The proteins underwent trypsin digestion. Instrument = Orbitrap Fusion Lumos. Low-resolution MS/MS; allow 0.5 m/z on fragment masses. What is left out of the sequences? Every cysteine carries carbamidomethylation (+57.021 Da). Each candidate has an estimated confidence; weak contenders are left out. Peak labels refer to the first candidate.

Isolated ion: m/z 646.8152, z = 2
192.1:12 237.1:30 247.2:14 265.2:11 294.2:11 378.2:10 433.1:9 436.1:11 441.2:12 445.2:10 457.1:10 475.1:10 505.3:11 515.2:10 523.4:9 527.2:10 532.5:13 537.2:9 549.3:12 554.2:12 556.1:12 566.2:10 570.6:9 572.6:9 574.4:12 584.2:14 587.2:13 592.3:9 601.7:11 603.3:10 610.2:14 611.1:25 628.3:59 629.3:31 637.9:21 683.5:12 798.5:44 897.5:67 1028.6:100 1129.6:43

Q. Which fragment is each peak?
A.
| m/z | ion |
|---|---|
| 294.2 | y2 +FK |
| 441.2 | y3 +F |
| 683.5 | y5 +EL |
| 798.5 | y6 +D |
| 897.5 | y7 +V |
| 1028.6 | y8 +M |
| 1129.6 | y9 +T |
| 265.2 | b2 +YT |
| 610.2 | b5 +MVD |
| 247.2 | b2-H2O |
| 378.2 | b3-H2O |
| 592.3 | b5-H2O |
| 237.1 | a2 |
| 637.9 | p-H2O++ |

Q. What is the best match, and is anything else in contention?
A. YTMVDELFFK (99%)